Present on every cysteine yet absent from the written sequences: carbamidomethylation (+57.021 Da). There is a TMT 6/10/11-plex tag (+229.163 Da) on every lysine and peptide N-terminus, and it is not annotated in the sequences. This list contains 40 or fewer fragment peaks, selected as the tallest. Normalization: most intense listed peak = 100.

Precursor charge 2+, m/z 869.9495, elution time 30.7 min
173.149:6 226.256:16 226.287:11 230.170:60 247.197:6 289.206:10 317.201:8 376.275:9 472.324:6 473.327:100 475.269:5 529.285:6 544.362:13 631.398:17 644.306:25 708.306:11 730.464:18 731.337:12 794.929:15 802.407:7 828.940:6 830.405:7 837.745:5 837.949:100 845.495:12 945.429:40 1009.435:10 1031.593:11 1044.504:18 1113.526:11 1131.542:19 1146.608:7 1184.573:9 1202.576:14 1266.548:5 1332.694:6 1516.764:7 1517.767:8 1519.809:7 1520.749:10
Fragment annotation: 376.275 (y1 +K), 473.327 (y2 +P), 544.362 (y3 +A), 631.398 (y4 +S), 730.464 (y5 +V), 845.495 (y6 +D), 1031.593 (y8 +SV), 1146.608 (y9 +D), 317.201 (b1 +S), 708.306 (b4 +M[Oxidation]ED), 1009.435 (b7 +SVD), 1266.548 (b10 +VSA), 644.306 (b4-CH4SO), 731.337 (b5-CH4SO), 830.405 (b6-CH4SO), 945.429 (b7-CH4SO), 1044.504 (b8-CH4SO), 1202.576 (b10-CH4SO), 289.206 (a1), 837.949 (precursor-CH4SO++), 230.170 (whole tag)
Candidate: SM[Oxidation]EDSVDVSAPK
P(correct): 0.99
Competing matches: none
Mods: oxidation on M2 | Matched intensity: 75% | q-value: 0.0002 | Protein: Protein AHNAK2 (AHNAK2, Q8IVF2) | Organism: Homo sapiens | Precursor neutral mass: 1737.884 Da

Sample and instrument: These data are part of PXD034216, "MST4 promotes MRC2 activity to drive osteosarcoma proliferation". The sample was sourced from Homo sapiens. Experimental condition: strain: SaOS-2; material: osteosarcoma cells; tmt mix: MST4 overexpression and empty vector control, three replicates each. The proteins had been digested by trypsin. Mass spectrometer Orbitrap Fusion, fragmentation HCD.